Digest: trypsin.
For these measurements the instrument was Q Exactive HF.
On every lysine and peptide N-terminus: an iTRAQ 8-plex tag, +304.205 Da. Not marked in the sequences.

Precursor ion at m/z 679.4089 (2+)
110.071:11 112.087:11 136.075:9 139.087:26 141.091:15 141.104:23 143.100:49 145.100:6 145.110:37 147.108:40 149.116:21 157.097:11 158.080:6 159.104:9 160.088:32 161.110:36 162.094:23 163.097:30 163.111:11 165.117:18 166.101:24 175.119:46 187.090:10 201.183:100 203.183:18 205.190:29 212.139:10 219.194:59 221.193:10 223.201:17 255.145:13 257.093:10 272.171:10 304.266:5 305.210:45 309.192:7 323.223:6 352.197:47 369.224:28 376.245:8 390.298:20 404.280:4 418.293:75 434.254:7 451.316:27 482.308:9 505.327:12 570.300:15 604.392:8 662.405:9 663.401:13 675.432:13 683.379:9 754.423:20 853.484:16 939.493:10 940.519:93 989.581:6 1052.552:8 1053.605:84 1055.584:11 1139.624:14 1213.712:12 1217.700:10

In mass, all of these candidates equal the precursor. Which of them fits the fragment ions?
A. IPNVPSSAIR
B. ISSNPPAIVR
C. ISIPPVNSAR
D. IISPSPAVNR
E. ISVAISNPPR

Choice E, ISVAISNPPR. b and y ions with a match: 3 for A, 5 for B, 5 for C, 3 for D and 13 for E.

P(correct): 99%
Annotation: y9 940.519 | b1 418.293 | y3-17 352.197 | y1 175.119 | tag ion 305.210 | y3 369.224 | y7 754.423 | a1 390.298 | y8 853.484 | y5 570.300 | b4 675.432 | y2-17 255.145 | b2 505.327 | R-17 immonium 112.087 | y2 272.171 | y6 683.379 | b3 604.392 | b7 989.581